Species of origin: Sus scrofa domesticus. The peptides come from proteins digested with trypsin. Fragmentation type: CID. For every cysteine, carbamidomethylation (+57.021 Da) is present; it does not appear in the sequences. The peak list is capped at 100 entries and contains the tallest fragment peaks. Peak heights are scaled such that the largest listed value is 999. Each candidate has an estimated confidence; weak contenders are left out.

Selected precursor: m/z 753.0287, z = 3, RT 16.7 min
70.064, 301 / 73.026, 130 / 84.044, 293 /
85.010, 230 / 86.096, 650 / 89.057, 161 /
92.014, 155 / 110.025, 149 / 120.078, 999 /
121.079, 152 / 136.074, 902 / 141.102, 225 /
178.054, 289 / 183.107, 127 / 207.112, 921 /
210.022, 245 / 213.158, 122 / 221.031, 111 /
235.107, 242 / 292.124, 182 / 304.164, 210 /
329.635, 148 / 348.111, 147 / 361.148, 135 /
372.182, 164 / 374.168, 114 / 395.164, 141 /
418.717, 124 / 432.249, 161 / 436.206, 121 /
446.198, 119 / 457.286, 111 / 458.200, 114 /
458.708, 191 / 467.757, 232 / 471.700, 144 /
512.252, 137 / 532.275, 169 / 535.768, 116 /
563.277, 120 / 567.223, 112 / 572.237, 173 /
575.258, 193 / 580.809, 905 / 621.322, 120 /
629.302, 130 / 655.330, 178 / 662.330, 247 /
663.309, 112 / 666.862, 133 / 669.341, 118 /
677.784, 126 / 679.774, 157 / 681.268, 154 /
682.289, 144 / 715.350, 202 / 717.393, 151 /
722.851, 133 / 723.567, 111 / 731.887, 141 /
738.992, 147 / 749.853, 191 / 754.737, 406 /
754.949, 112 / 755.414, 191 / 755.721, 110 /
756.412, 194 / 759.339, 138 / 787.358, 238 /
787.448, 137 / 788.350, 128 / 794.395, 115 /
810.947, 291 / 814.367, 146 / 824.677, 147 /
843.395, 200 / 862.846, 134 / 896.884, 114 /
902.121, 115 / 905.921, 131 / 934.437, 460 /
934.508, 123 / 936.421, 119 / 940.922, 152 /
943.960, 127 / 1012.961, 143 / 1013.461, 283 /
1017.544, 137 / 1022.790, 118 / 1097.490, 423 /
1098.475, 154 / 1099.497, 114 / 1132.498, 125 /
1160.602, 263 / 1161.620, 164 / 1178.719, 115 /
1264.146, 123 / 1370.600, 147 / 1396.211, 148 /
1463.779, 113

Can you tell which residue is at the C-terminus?
Residue: arginine (R).

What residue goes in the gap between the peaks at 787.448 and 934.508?
Here the gap is 147.060, a match for phenylalanine (F) with its residue mass of 147.068.

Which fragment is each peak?
304.16	y2 +ER
432.25	y3 +K
787.45	y6 +NQL
934.51	y7 +F
467.76	y7++
532.28	y8++ +E
1160.60	y9 +P
580.81	y9++
662.33	y10++ +Y
458.20	b4
787.36	b7 +ESI
934.44	b8 +F
1097.49	b9 +Y
458.71	b8-H2O++
374.17	int PEF
70.06	immonium P
84.04	immonium E-H2O
86.10	immonium L/I
120.08	immonium F
136.07	immonium Y

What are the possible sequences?
DARDESIFYPEFNQLKER (confidence 0.99)

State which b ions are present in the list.
b4, b7, b8 and b9.

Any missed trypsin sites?
Cleavage did not occur after R3 and K16; the total is 2.

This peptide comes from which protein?
Oviduct-specific glycoprotein (OVGP1, Q28990), residues 70 to 87 (shared; other genes: 1).